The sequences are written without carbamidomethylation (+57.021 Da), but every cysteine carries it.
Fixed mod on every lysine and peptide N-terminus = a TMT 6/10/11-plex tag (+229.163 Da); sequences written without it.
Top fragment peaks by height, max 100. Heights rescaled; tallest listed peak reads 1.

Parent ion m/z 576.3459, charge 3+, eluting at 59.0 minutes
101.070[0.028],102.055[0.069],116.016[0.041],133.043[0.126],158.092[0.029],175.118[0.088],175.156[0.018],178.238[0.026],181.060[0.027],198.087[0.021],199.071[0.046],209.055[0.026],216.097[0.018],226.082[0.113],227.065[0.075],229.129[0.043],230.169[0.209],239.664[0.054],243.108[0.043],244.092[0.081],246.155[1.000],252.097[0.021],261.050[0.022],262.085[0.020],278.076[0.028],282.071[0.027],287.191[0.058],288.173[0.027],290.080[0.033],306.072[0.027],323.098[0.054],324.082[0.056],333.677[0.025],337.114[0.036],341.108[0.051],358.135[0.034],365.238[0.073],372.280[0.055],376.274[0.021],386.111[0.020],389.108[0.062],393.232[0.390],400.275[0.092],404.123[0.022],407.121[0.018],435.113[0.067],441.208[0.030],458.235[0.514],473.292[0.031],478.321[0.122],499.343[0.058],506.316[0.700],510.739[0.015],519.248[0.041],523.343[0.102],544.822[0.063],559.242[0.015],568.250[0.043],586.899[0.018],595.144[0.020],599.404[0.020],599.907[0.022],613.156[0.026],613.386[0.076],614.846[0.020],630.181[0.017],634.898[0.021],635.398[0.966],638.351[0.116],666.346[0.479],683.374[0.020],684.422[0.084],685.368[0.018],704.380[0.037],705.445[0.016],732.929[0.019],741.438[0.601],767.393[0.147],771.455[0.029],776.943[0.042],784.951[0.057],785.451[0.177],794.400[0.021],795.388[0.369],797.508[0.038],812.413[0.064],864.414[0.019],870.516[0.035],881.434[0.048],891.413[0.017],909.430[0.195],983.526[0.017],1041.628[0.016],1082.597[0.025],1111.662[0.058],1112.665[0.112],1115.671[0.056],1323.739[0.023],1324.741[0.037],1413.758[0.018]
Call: GIVNAIKDPDAR (almost certain)
Modifications: only the fixed ones | Calculated mass: 1726.0143 Da | Mass error: +0.9 ppm | Explained intensity: 43% | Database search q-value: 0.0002 | Protein: NADH dehydrogenase [ubiquinone] 1 alpha subcomplex subunit 9, mitochondrial (NDUFA9, A0ABI7ZGA4) | Residues: 254-265 | Protein's organism: Felis catus | Residues the ladder does not order: K7-D8, P9-D10
Fragment assignments:
158.092 y1-NH3
175.118 y1
229.129 y2-NH3
230.169 intact tag
246.155 y2
287.191 b1
372.280 a2
400.275 b2
441.208 y4-NH3
458.235 y4
473.292 internal KD
499.343 b3
613.386 b4
614.846 y9 2+
635.398 b8 2+
684.422 b5
685.368 internal KDPD
732.929 b10-NH3 2+
741.438 b10 2+
797.508 b6

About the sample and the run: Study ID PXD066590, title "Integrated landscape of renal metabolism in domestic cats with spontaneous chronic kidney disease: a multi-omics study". The sample comes from Felis catus. The sample: material: kidney cortex. Digestion enzyme: trypsin. Source instrument: Orbitrap Fusion Lumos.